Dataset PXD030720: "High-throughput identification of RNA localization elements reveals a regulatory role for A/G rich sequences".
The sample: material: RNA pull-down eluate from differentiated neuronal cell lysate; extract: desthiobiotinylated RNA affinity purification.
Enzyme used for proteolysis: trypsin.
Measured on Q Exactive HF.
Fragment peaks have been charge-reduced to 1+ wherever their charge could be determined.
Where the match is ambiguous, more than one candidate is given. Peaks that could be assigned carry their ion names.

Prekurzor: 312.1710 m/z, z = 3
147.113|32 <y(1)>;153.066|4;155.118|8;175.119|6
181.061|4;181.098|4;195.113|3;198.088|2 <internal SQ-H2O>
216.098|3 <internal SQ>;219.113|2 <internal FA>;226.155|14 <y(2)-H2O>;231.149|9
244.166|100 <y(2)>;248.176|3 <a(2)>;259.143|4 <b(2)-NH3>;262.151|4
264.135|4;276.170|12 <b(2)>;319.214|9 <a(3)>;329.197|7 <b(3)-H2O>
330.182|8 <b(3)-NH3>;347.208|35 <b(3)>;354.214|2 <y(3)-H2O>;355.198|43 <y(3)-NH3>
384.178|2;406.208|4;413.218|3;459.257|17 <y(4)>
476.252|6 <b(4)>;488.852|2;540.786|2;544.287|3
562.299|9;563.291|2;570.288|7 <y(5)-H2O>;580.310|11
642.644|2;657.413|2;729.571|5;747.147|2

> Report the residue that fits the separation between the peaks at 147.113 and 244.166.
Taking the difference yields 97.053, in agreement with proline (P), residue mass 97.053.

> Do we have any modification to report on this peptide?
Nope.

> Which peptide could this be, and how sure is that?
KFAESQPK
ID confidence: very high, 99%

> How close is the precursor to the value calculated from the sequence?
The computed m/z is 312.1713; the error is therefore -0.9 ppm.

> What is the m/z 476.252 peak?
The signal at m/z 476.252 corresponds to b(4), namely the first 4 residues (KFAE), charge 1+.